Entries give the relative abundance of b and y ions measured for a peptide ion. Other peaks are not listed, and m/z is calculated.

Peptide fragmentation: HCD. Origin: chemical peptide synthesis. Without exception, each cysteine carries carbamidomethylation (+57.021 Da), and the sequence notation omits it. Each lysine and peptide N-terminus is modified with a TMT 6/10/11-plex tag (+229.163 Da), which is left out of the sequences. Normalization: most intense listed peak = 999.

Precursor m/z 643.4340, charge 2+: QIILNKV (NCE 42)
118.086 240 y1
358.229 999 b1
471.313 759 b2
475.344 210 y2
584.397 719 b3
584.895 280 b6²⁺
589.387 320 y3
697.481 220 b4
702.471 290 y4
811.524 160 b5
815.555 260 y5
928.639 150 y6

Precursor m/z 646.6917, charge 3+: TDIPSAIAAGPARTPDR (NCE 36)
175.119 999 y1
331.218 78 b1
387.199 94 y3
406.722 31 y7²⁺
435.233 47 y8²⁺
446.245 624 b2
470.752 47 y9²⁺
488.246 78 y4
506.270 62 y10²⁺
559.329 468 b3
562.812 31 y11²⁺
598.331 31 y12²⁺
641.847 31 y13²⁺
690.373 421 y14²⁺
725.914 78 b13²⁺
743.414 172 b5
746.915 640 y15²⁺
776.438 47 b14²⁺
804.429 125 y16²⁺
814.451 671 b6
869.459 78 y8
882.478 952 b16²⁺
927.535 125 b7
940.496 31 y9
998.572 78 b8
1011.533 31 y10
1069.609 62 b9
1126.631 62 b10
1379.739 16 y14
1607.850 31 y16

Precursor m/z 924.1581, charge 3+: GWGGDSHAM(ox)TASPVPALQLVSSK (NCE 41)
287.192 140 b1
376.276 619 y1
463.308 390 y2
463.720 969 b7²⁺
473.271 70 b2
499.238 769 b8²⁺
530.292 70 b3
550.340 999 y3
572.756 509 b9²⁺
587.314 50 b4
623.280 140 b10²⁺
649.408 579 y4
658.798 60 b11²⁺
702.341 919 b5
762.492 300 y5
789.373 799 b6
890.551 180 y6
926.432 330 b7
997.469 200 b8
1003.635 90 y7
1171.725 280 y9

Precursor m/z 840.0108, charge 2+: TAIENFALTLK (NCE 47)
331.218 929 b1
376.276 460 y1
402.255 999 b2
489.360 150 y2
515.339 320 b3
590.407 120 y3
644.382 270 b4
703.492 50 y4
758.425 310 b5
774.529 30 y5
905.493 120 b6
921.597 10 y6
976.530 70 b7
1089.614 10 b8

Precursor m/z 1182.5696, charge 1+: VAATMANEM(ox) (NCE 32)
295.096 40 y2
329.239 460 b1
400.276 539 b2
471.313 619 b3
572.361 999 b4
703.401 769 b5
774.438 739 b6
888.481 599 b7
1017.524 480 b8